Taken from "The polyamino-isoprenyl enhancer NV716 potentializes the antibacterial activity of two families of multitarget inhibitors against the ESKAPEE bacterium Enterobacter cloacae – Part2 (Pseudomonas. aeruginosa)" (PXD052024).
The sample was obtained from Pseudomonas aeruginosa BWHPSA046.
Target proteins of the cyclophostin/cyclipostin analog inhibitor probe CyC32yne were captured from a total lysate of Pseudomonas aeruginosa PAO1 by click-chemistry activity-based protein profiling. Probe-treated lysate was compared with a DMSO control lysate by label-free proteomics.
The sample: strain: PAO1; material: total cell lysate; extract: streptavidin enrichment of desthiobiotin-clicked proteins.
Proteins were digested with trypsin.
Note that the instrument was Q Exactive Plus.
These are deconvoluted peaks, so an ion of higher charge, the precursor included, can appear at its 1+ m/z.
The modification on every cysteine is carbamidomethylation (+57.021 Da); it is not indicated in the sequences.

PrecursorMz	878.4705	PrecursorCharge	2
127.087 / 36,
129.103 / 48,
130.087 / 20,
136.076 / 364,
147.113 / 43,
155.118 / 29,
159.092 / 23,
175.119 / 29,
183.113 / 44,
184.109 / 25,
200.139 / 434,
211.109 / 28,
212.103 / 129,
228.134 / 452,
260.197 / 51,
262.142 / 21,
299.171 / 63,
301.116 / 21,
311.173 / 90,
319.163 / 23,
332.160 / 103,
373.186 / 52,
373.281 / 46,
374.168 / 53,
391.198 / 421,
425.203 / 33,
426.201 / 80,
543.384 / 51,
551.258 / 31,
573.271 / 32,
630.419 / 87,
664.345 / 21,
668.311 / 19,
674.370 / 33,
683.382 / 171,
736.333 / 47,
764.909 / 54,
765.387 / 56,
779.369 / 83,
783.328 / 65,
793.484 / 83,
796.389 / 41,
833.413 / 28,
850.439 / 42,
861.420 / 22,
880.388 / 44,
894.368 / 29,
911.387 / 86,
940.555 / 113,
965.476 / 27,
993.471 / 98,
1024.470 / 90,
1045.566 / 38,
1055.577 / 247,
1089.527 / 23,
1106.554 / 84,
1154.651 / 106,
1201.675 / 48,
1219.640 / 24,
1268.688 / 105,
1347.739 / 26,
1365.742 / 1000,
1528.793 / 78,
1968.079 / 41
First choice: NLYPNVDFYSGIILK (prob. 99%)
Elemental formula: C84H126N18O23
Matched intensity: 76%
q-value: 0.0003
Source protein: Citrate synthase (gltA, P14165)
Residues: 357-371
Organism: Pseudomonas aeruginosa
Measured neutral mass: 1754.926 Da
Stretches of unproven order: N1-L2, G11-I12
Labelled peaks: 129.103 (y1-H2O), 130.087 (y1-NH3), 136.076 (Y immonium), 147.113 (y1), 184.109 (int(PN-CO)), 200.139 (a2), 211.109 (b2-NH3), 212.103 (int(PN)), 228.134 (b2), 260.197 (y2), 311.173 (int(PNV)), 373.186 (b3-H2O), 373.281 (y3), 374.168 (b3-NH3), 391.198 (b3), 426.201 (int(PNVD)), 543.384 (y5), 573.271 (int(PNVDF)), 630.419 (y6), 674.370 (y12-H2O 2+), 683.382 (y12 2+), 736.333 (int(PNVDFY)), 764.909 (y13 2+), 793.484 (y7), 940.555 (y8), 1055.577 (y9), 1154.651 (y10), 1268.688 (y11), 1347.739 (y12-H2O), 1365.742 (y12), 1528.793 (y13)